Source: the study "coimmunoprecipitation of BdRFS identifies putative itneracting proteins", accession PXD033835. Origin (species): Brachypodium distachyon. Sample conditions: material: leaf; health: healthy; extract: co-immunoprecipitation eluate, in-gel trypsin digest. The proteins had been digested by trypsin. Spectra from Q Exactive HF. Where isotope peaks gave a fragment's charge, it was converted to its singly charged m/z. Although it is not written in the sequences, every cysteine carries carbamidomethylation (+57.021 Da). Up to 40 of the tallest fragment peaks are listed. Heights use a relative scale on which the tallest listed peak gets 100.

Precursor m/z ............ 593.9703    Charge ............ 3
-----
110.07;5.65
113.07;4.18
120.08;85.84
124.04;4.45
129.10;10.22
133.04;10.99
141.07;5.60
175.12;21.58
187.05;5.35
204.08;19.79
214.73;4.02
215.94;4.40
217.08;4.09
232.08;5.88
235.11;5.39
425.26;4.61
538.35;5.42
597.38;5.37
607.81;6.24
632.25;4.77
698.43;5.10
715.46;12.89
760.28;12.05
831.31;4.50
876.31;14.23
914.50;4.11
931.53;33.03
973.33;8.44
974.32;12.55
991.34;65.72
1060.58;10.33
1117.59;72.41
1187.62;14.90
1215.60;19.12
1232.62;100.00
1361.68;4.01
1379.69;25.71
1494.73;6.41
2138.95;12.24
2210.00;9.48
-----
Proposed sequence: GM(+15.99)AYLHNEPNVIIHR
Conf.: 60%
Close rivals: nothing close
Assignments: y1 = 175.12, imm(H) = 110.07, b2-64 = 141.07, y4 = 538.35, b2-18 = 187.05, y3 = 425.26